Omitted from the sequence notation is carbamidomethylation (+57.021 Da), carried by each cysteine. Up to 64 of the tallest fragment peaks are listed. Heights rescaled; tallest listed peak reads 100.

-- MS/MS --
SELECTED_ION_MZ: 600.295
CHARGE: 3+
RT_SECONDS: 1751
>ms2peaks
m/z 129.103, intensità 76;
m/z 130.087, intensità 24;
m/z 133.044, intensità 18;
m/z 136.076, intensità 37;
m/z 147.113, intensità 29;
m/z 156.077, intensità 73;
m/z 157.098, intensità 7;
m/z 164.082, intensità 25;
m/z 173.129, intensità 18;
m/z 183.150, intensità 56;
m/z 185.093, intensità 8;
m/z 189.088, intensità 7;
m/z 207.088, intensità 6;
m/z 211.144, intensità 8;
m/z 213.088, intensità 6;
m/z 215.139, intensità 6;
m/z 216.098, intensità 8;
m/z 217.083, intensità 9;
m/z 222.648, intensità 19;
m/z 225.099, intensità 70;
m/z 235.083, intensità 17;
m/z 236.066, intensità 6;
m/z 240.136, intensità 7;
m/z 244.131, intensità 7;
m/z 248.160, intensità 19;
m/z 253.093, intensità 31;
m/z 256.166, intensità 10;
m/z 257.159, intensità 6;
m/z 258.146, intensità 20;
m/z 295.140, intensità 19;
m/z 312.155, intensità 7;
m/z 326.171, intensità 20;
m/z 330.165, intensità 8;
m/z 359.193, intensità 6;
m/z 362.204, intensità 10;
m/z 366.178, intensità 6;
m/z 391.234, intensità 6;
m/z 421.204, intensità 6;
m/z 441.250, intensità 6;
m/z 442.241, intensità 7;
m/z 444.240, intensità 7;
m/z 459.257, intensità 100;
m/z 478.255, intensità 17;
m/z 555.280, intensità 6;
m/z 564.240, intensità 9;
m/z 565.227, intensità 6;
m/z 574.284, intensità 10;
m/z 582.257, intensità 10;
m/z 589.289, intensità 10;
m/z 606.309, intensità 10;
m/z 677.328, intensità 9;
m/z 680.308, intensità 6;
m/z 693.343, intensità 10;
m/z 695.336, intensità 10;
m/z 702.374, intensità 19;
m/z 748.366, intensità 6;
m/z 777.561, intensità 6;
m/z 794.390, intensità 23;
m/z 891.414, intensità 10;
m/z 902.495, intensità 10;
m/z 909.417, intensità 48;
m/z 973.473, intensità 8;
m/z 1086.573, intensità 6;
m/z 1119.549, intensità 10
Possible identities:
- VGVYTCPIDTSQTETK | 99%
Calculated monoisotopic mass: 1797.8455 Da; Cleavages seen: 10 of 15; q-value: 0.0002; Protein match: T-complex protein 1 subunit theta (SMACR_01988, A0A8S8ZQT0); Measured neutral mass: 1797.863 Da
Interpreted peaks:
129.103: a2
130.087: y1-NH3
133.044: imm. C(cam)
136.076: imm. Y
147.113: y1
157.098: b2
248.160: y2
256.166: b3
312.155: internal IDT-H2O
326.171: internal PID
330.165: internal IDT
359.193: y3-H2O
478.255: y4
589.289: y5-NH3
606.309: y5
680.308: b6
693.343: y6
794.390: y7
891.414: y8-H2O
909.417: y8
1119.549: y10

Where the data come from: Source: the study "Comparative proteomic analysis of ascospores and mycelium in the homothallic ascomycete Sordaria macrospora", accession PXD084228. This one is from Sordaria macrospora. Sample details: genotype: wild type; medium: SWG medium. The protein sample was treated with trypsin for digestion. Instrument: Q Exactive HF, HCD.